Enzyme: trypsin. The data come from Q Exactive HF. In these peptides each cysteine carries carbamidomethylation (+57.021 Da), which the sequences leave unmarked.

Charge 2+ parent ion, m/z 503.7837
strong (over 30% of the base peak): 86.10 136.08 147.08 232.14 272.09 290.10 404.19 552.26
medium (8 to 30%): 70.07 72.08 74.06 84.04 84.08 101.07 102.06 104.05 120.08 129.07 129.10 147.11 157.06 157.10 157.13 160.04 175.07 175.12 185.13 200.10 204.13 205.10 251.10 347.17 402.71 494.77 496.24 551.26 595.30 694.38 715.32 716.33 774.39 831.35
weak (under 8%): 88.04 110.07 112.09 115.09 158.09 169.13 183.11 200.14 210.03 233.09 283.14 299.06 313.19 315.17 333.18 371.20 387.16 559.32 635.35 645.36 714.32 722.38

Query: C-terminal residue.
Lysine, symbol K.

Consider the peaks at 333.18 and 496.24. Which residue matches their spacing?
Difference 163.06, in line with tyrosine (Y) (residue mass 163.06).

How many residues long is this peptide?
Length: 9 residues.

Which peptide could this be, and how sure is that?
LAQVVYEGK, probability 0.99

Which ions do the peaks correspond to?
y1 = 147.11 | y2 = 204.13 | y3 = 333.18 | y4 = 496.24 | y5 = 595.30 | y6 = 694.38 | b2 = 185.13 | b3 = 313.19 | y1-H2O = 129.10 | y3-H2O = 315.17 | y7-H2O(2+) = 402.71 | a2 = 157.13 | V immonium = 72.08 | E-H2O immonium = 84.04 | K-NH3 immonium = 84.08 | L/I immonium = 86.10 | Q immonium = 101.07 | E immonium = 102.06 | Y immonium = 136.08

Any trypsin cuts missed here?
Zero missed sites.

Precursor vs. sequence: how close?
Theoretical m/z = 503.7820, thus error = +3.3 ppm.

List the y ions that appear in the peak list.
y1, y2, y3, y4, y5 and y6.

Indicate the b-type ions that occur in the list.
b2 and b3.